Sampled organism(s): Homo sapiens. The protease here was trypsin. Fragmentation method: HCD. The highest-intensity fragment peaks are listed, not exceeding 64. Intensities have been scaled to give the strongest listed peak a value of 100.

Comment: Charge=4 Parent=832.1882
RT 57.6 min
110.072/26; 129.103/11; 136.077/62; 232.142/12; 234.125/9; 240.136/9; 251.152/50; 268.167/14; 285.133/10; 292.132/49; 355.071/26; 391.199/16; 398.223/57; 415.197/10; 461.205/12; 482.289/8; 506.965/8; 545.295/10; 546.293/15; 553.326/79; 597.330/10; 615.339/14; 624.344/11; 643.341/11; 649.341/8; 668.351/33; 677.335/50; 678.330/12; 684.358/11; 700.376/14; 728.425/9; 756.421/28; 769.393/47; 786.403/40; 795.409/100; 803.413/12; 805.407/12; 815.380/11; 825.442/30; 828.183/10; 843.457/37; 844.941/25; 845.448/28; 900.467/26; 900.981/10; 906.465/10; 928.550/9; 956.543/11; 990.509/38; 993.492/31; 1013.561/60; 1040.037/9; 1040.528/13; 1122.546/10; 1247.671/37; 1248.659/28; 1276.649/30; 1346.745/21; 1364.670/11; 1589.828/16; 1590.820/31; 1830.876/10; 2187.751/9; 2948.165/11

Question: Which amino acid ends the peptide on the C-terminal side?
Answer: R = arginine.

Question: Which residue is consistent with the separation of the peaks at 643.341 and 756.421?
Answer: gap=113.080; residue=leucine or isoleucine (L/I); residue mass=113.084

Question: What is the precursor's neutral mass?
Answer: The neutral mass is 3324.724 Da, from (m/z − 1.00728) × 4.

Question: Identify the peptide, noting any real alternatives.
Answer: RIGQGMLSIGYAVYQVPKELESHTDAHLGR
Confidence: firm

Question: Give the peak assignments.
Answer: y2 at 232.14 | y4 at 482.29 | y5 at 553.33 | y6 at 668.35 | y7 at 769.39 | y8 at 906.47 | y9 at 993.49 | y10 at 1122.55 | y12 at 1364.67 | y14 at 1589.83 | y14^2 at 795.41 | y15^2 at 844.94 | y17^2 at 990.51 | y18^2 at 1040.04 | b6 at 643.34 | b7 at 756.42 | b8 at 843.46 | b9 at 956.54 | b10 at 1013.56 | b12 at 1247.67 | b12^2 at 624.34 | b13 at 1346.75 | y14-18^2 at 786.40 | y16-17^2 at 900.47 | y23-18^2 at 1276.65 | b8-18 at 825.44 | b12-18^2 at 615.34 | a7 at 728.43 | a9 at 928.55 | int HL at 251.15 | int YQ at 292.13 | int VYQ at 391.20 | int PKELE at 597.33 | int PKELES at 684.36 | H immonium at 110.07 | Y immonium at 136.08 | y15^2 M+1 at 845.45

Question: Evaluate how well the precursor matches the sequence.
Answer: Since the calculated m/z is 832.1832, the error works out to +6.0 ppm.

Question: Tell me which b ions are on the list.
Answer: b6, b7, b8, b9, b10, b12 and b13.

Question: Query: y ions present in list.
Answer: y2, y4, y5, y6, y7, y8, y9, y10, y12, y14, y15, y17 and y18.